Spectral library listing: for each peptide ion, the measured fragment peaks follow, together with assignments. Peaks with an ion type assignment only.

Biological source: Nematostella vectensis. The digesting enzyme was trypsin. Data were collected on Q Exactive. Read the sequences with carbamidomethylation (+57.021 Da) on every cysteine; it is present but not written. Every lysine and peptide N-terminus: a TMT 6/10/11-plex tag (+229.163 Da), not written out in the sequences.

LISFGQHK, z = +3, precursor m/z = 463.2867
101.071 8 imm. Q
110.071 100 imm. H
120.080 54 imm. F
230.169 53 cleaved tag
315.257 4 a1
343.252 13 b1
376.274 47 y1
456.336 13 b2
513.332 41 y2
525.357 7 b3-H2O
543.367 22 b3
624.361 9 y3-NH3
662.440 4 a4
681.384 5 y4-NH3
690.435 5 b4
698.411 5 y4
747.455 9 b5
875.514 4 b6
Confidence in the match: 0.99

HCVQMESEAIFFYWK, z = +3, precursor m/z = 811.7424
101.071 8 imm. Q
102.055 9 imm. E
104.053 9 imm. M
120.081 37 imm. F
136.075 12 imm. Y
159.091 8 imm. W
199.071 9 int ES-H2O
201.086 6 int EA
217.081 10 int ES
230.169 44 cleaved tag
261.089 6 int ME
267.148 13 int FF-CO
288.118 18 int SEA
295.143 9 int FF
367.228 11 b1
376.274 65 y1
527.258 17 b2
562.353 71 y2
598.331 10 a3
626.325 32 b3
725.415 50 y3
726.388 7 a4
754.383 100 b4
872.484 35 y4
885.423 36 b5
986.471 11 a6
1014.466 63 b6
1019.551 24 y5
1083.487 33 b7-H2O
1101.497 28 b7
1202.543 8 a8
1212.529 43 b8-H2O
1230.539 41 b8
1283.566 8 b9-H2O
1301.576 53 b9
Confidence in the match: 0.99

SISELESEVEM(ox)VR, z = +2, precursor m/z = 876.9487
102.055 10 imm. E
158.092 11 y1-NH3
175.119 50 y1
230.170 100 cleaved tag
274.186 12 y2
289.207 12 a1
317.201 45 b1
357.223 19 y3-CH4SO
402.291 16 a2
430.286 25 b2
585.334 20 y5-CH4SO
646.359 32 b4
759.443 22 b5
801.408 17 y7-CH4SO
888.484 35 b6
975.520 12 b7
1043.532 19 y9-CH4SO
1104.559 38 b8
1203.629 18 b9
1259.607 33 y11-CH4SO
1332.665 22 b10
1372.691 18 y12-CH4SO
Confidence in the match: 0.99

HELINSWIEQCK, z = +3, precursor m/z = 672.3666
101.071 8 imm. Q
110.071 24 imm. H
133.043 7 imm. C(cam)
159.091 100 imm. W
184.071 5 int NS-H2O
202.081 8 int NS
230.170 77 cleaved tag
243.133 6 int EL
268.656 9 y2++
274.118 8 int SW
367.228 13 b1
376.275 61 y1
496.271 28 b2
536.305 56 y2
581.359 13 a3
609.354 58 b3
646.352 13 y3-H2O
664.363 31 y3
694.443 10 a4
722.438 43 b4
775.394 11 y4-H2O
793.405 51 y4
836.480 52 b5
905.503 52 b6-H2O
923.512 52 b6
1091.577 7 b7-H2O
Confidence in the match: 0.99

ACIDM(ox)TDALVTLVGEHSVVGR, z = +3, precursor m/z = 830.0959
102.055 15 imm. E
104.053 28 imm. M
110.071 82 imm. H
175.118 27 y1
230.169 100 cleaved tag
232.140 16 y2
301.205 16 b1
517.307 19 y5
654.365 36 y6
840.428 66 y8
939.497 65 y9
1052.454 19 b7
1052.574 18 y10
1123.490 37 b8
1153.629 61 y11
1252.695 24 y12
Confidence in the match: 0.99